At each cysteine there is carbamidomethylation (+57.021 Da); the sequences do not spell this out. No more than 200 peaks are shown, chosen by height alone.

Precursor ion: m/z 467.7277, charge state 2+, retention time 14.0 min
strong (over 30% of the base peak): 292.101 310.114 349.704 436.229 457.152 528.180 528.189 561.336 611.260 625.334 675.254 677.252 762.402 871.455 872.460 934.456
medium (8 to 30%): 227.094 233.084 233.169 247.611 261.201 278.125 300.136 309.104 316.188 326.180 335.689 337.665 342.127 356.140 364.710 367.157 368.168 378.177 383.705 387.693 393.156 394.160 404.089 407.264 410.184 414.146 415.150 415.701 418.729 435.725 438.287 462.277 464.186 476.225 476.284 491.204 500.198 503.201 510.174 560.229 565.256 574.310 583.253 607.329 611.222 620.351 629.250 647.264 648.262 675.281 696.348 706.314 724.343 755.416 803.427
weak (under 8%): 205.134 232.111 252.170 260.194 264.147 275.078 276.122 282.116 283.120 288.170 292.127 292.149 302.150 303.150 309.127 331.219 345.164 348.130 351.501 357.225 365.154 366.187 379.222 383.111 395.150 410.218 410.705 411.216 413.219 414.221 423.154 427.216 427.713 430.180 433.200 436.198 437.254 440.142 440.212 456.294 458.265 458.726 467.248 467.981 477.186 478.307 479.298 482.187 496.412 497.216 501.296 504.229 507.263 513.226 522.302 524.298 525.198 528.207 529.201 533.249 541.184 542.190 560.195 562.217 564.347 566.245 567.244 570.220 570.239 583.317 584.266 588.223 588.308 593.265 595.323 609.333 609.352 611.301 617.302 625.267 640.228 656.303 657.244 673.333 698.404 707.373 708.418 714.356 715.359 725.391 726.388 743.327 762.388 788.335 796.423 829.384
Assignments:
y2 260.19
y3 407.26
y4 478.31
y5 625.33
y6 762.40
y7^2 410.22
b3 310.11
b4 457.15
b5 528.19
b6 675.25
b7 788.34
y5-64 561.34
y7-64 755.42
b3-18 292.10
b5-64 464.19
b5-18 510.17
b6-64 611.26
b6-18 657.24
b7-64 724.34
a3 282.12
precursor-64^2 435.73
precursor-18^2 458.73
int. HM[Oxidation]A 356.14
precursor-64^2 M+1 436.23
Best hit: DGHM[Oxidation]AFIK
Reliability: very high, 99%
Mods: oxidation on M4
Elemental formula: C41H63N11O12S
Precursor error: +3.2 ppm
Explained intensity: 35%
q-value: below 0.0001
Source protein: Aldoketomutase (gloA, Q57CM6)
Protein's organism: Brucella abortus
Order not shown by the fragments: none

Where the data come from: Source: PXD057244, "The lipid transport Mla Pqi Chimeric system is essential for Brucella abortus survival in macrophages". organism=Brucella abortus. Conditions of this sample: material: cell lysate; extract: Strep-tag affinity pull-down of MpcA (MagStrep XT beads). Proteins were subjected to digestion with trypsin. The spectra were recorded on timsTOF Pro.